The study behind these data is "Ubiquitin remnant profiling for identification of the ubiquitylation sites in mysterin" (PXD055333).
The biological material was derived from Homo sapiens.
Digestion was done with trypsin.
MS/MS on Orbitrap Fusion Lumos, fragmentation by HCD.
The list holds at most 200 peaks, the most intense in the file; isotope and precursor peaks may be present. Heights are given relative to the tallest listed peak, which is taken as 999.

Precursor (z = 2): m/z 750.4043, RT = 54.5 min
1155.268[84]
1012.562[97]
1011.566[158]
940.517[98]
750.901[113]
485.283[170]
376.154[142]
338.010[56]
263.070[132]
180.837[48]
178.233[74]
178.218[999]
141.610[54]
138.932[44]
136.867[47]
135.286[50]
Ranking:
#1 DM[+15.9949]LLANK[+114.0429]VPAAAR	fairly confident
Intensity explained: 30%
Bonds covered: 4 of 12
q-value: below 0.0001
Measured neutral mass: 1498.794 Da
Order not fixed by the main ion series: D1-M2, A5-V8, P9-R13
Labelled peaks:
- 485.283: y5
- 1011.566: y9
- 263.070: b2 +DM[+15.9949]
- 376.154: b3 +L
- 1012.562: y9 M+1